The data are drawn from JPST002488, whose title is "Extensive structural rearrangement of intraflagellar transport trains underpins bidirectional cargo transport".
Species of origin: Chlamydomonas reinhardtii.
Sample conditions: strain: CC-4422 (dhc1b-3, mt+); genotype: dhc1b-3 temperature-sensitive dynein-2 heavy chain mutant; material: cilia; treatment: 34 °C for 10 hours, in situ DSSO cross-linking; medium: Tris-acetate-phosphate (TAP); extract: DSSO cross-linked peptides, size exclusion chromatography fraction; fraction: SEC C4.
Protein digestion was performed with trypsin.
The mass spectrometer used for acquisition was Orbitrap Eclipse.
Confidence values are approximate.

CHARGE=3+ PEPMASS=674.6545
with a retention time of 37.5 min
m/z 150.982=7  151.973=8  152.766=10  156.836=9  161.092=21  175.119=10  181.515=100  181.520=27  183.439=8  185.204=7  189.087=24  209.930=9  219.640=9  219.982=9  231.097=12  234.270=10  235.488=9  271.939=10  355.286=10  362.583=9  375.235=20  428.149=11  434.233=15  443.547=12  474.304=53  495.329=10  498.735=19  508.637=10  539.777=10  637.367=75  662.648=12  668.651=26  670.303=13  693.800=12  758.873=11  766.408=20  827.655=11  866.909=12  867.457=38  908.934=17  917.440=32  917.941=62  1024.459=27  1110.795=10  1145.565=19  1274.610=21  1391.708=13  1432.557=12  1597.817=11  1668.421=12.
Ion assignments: 637.367 (y5), 917.941 (y15(2+) isotope), 474.304 (y4), 867.457 (y7), 917.440 (y15(2+)), 1024.459 (b9), 668.651 (precursor-H2O(3+)), 189.087 (b2), 161.092 (a2), 1274.610 (y10), 375.235 (y3), 766.408 (y6), 1145.565 (y9), 908.934 (y15-NH3(2+)), 434.233 (y7(2+)), 866.909 (y14(2+)), 231.097 (internal-TE), 175.119 (y1)
Rank 1: TSTSNEKEFMTEYVVTR
Assignment confidence: 99%
Modified residues: none | Molecular formula: C86H136N22O32S | Theoretical neutral mass: 2020.9412 Da | Precursor mass error: +0.2 ppm | Explained intensity: 54% | Bonds covered: 11 of 16 | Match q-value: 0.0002 | From protein: Mitogen-activated protein kinase (CrMPK2, Q9FXT7)